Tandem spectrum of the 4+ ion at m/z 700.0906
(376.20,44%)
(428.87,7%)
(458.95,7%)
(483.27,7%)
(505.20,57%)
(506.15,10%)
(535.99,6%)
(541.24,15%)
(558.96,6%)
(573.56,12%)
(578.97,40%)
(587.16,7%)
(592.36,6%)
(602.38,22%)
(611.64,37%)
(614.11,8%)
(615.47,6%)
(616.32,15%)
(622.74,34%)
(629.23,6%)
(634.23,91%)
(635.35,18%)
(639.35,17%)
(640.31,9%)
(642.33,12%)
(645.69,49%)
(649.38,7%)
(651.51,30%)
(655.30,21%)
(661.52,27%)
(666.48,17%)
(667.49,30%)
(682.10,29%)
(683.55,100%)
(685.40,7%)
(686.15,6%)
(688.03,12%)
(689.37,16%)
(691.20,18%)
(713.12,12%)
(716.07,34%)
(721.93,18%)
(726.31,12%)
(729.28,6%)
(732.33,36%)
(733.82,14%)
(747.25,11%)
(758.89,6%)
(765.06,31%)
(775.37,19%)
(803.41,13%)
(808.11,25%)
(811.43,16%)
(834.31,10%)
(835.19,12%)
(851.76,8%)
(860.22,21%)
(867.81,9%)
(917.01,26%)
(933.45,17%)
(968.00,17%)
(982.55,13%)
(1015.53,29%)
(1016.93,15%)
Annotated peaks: 376.20 [y1] | 634.23 [y3] | 747.25 [y4] | 834.31 [y5] | 483.27 [y6++] | 666.48 [y10++] | 758.89 [y12++] | 733.82 [b11++] | 860.22 [b14++] | 917.01 [b15++] | 982.55 [b16++] | 616.32 [y3-H2O] | 729.28 [y4-H2O] | 835.19 [b5-H3PO4] | 649.38 [b10-H3PO4++] | 867.81 [b15-H3PO4++] | 505.20 [y2 or b2] | 1016.93 [y17++ or b17-H2O++] | 635.35 [y3 isotope]
Assignment: [TMT6plex]-QM[Oxidation]NM[Oxidation]S[Phospho]PPPGNAGPVIMSLEEK[TMT6plex] - high, 99%
Calculated monoisotopic mass: 2796.3303 Da; Error: +1.1 ppm; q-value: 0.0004; Neutral mass: 2796.333 Da; Order taken from the database: Q1-G9, N10-A11, G12-V14

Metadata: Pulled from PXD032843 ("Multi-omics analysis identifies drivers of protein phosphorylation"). Sample: Mus musculus. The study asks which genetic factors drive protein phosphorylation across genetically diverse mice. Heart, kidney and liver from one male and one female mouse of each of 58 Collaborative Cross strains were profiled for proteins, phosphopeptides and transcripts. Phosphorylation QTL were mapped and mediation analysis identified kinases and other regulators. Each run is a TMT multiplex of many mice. Sample conditions: strain: Collaborative Cross strains (mixed in multiplex); material: liver; treatment: fasted 6 hours; extract: Fe-NTA phosphopeptide enrichment; multiplexed samples: male and female mice of 58 Collaborative Cross strains plus pooled reference. The proteins were cleaved with trypsin. Peptide fragmentation: CID. Fragment tolerance: 0.5 m/z.